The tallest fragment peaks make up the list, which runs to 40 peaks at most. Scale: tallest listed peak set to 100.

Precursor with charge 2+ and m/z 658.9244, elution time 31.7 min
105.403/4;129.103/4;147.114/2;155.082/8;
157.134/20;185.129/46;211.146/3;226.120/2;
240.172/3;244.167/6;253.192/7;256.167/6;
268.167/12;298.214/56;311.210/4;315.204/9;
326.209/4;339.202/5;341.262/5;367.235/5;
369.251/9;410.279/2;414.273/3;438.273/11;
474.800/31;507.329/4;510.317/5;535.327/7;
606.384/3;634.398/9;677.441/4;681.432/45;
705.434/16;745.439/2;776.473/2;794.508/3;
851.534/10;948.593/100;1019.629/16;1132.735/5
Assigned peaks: y10 (948.593), b3 (298.214), b2 (185.129), y7 (681.432), y10(2+) (474.800), a2 (157.134), y11 (1019.629), PGL internal (268.167), PGIVA internal (438.273), y9 (851.534), y3 (315.204), b4 (369.251), PG internal (155.082), PGLPGI internal (535.327), y2 (244.167), y11(2+) (510.317), PGIV internal (367.235), LAPG internal (339.202), y1-H2O (129.103), y4 (414.273), LP internal (211.146), APG internal (226.120), y1 (147.114)
Best candidate: ALLAPGLPGIVAPK [0.99]
Calculated mass: 1315.8228 Da
Error: +8.7 ppm
Intensity explained: 83%
From protein: Dipicolinic acid synthetase, A subunit (DEACI_0973, A0A8S0WQB5)
Location: 265-278
Measured neutral mass: 1315.834 Da
Order not shown by the fragments: A1-L2, G6-L7, P8-I10

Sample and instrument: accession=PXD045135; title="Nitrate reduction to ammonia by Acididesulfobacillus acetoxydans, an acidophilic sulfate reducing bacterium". The material is from Acididesulfobacillus acetoxydans. Recorded for this sample: strain: DSM 29876; material: cells; medium: anoxic basal medium with glycerol and yeast extract; time: mid-exponential phase; treatment: nitrate as electron acceptor (20 mM nitrate). The proteins had been digested by trypsin. Mass spectrometer: Orbitrap Exploris 480. Fragmentation method: HCD.